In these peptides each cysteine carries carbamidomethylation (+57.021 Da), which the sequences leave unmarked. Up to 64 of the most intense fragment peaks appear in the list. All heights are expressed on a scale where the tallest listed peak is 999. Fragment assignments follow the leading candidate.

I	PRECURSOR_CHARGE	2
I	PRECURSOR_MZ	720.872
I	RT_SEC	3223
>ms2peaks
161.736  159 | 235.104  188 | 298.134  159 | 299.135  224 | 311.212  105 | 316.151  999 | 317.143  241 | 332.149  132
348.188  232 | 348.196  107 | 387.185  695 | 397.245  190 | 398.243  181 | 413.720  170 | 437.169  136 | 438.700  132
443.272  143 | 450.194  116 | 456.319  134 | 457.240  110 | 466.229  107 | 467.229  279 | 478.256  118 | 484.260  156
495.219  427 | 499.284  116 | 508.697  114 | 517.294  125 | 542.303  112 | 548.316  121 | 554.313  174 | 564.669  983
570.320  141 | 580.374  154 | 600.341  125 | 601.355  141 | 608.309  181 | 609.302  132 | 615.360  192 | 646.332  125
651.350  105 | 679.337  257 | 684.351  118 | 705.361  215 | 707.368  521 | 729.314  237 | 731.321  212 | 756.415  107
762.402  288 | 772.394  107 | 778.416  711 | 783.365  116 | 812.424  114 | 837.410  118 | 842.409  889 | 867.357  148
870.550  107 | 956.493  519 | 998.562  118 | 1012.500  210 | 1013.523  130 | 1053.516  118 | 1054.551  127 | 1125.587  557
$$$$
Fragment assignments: 235.104 b2, 298.134 y3-H2O, 316.151 y3, 348.188 b3, 387.185 y4, 495.219 int. PAYY, 679.337 b6, 707.368 int. PAYYIV, 762.402 y7, 842.409 b7, 1054.551 b9, 1125.587 b10
Peptide candidates:
#1 YALPAYYIVAPAE (0.99)
PTMs: none | Molecular formula: C71H101N13O19 | Backbone bonds with an ion: 6 of 12 | Species: Caulobacter vibrioides | Neutral mass: 1439.729 Da | Termini: one end was not made by the enzyme

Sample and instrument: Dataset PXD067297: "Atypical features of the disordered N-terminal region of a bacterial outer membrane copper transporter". Sample source (organism): Caulobacter vibrioides NA1000. Sample conditions: strain: NA1000; medium: PYE. Proteins were digested with trypsin. The mass spectrometer was timsTOF Pro.